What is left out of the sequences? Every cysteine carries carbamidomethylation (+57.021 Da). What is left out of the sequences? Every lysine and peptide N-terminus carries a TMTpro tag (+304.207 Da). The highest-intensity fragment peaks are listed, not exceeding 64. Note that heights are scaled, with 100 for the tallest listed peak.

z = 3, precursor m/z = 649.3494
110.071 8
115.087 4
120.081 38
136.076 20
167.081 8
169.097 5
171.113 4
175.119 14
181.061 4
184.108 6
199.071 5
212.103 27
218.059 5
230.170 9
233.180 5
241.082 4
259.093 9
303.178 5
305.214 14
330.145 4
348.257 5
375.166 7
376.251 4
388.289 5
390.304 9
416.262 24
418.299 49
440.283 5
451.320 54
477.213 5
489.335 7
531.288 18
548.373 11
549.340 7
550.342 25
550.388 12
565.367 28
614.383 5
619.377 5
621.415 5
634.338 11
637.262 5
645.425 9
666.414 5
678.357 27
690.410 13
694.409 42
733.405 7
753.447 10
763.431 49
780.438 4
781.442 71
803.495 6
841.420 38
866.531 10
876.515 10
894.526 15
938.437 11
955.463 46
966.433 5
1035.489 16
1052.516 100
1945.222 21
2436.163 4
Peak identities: 175.119 y1 +R, 303.178 y2 +Q, 416.262 y3 +L, 531.288 y4 +D, 678.357 y5 +F, 841.420 y6 +Y, 955.463 y7 +N, 1052.516 y8 +P, 418.299 b1 +L, 565.367 b2 +F, 694.409 b3 +E, 781.442 b4 +S, 894.526 b5 +L, 938.437 y7-NH3, 1035.489 y8-NH3, 763.431 b4-H2O, 876.515 b5-H2O, 390.304 a1, 666.414 a3, 753.447 a4, 866.531 a5, 184.108 internal PN-CO, 212.103 internal PN, 375.166 internal PNY, 637.262 internal PNYFD, 120.081 imm(F), 136.076 imm(Y), 305.214 whole tag
Leading candidate: LFESLPNYFDLQR, 99%
PTMs: only the fixed ones | Formula: C85[13C]7H137N19[15N]2O25 | Monoisotopic mass: 1945.0270 Da | Intensity explained: 70% | Bonds covered: 12 of 12 | Order taken from the database: none

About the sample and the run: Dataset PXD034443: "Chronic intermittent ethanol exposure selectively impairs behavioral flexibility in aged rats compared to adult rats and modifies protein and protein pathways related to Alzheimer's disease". The sample comes from Rattus norvegicus. Recorded for this sample: material: hippocampus; time: young adult (8 weeks old at start); tmt mix: ethanol gavage and water gavage rats; fraction: 14. Proteolysis was carried out with trypsin. Instrument | Q Exactive HF.